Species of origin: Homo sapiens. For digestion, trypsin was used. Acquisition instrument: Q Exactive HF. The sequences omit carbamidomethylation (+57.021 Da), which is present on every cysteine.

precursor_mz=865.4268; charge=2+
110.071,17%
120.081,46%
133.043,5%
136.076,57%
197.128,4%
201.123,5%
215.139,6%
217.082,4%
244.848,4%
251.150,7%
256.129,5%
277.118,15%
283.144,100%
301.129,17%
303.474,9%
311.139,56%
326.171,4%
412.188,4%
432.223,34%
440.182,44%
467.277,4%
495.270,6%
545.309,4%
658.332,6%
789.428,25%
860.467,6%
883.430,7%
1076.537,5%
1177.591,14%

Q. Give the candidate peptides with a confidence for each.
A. YFEITSEAPFLHYL [confident]

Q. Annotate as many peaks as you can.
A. 110.071 H immonium, 120.081 F immonium, 136.076 Y immonium, 197.128 int IT-H2O, 215.139 int IT, 217.082 int SE, 251.150 int LH, 277.118 int FE, 283.144 a2+, 301.129 int HY, 311.139 b2+, 412.188 a3+, 432.223 y3+, 440.182 b3+, 495.270 int PFLH, 545.309 y4+, 658.332 int PFLHY, 789.428 y6+, 860.467 y7+, 1076.537 y9+, 1177.591 y10+